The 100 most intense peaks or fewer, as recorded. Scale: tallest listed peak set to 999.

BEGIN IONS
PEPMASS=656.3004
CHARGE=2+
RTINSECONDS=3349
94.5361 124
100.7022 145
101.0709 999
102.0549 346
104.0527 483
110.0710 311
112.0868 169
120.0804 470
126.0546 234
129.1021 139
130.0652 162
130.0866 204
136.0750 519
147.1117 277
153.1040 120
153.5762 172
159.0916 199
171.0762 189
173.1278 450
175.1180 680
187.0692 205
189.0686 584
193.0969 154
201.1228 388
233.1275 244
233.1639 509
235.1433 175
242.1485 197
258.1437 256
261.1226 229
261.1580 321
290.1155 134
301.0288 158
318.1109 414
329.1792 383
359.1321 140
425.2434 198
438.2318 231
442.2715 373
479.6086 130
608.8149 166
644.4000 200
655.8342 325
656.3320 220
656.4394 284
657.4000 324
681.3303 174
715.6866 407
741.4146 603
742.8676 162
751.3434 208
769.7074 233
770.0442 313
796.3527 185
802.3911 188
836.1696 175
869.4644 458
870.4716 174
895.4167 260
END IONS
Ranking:
1) MGEVVDGWYQK, 0.99
PTMs: none | Elemental formula: C59H86N14O18S | Error: -7.8 ppm | Cleavages seen: 7 of 10 | Protein match: Pyruvate dehydrogenase E1 component (pdhA, A0A0K2GIK6) | Species: Nitrospira moscoviensis
Ion assignments: 101.0709 [immonium Q] | 102.0549 [immonium E] | 104.0527 [immonium M] | 129.1021 [y1-18] | 130.0866 [y1-17] | 136.0750 [immonium Y] | 147.1117 [y1] | 159.0916 [immonium W] | 189.0686 [b2] | 258.1437 [y2-17] | 290.1155 [a3] | 318.1109 [b3] | 359.1321 [int DGW] | 438.2318 [y3] | 681.3303 [y5] | 796.3527 [y6] | 895.4167 [y7]
Apparently also in the isolation window: SLQLQGEIPVAR, 2+, precursor 655.87. Ions: 175.1180 [y1] | 201.1228 [b2] | 329.1792 [b3] | 442.2715 [y4] | 741.4146 [y7] | 869.4644 [b8]

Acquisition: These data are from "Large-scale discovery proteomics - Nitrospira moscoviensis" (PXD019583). Sample origin: Nitrospira moscoviensis. Recorded for this sample: run type: fraction series; strain: M-1; genome: NZ_CP011801.1; material: cells; medium: NOB mineral salts medium with nitrite; setting: membrane bioreactor, steady state; extract: soluble protein fraction, high pH reversed-phase fractionated; fraction: high pH fraction 8. The proteins were cleaved with trypsin. Note that the instrument was Q Exactive.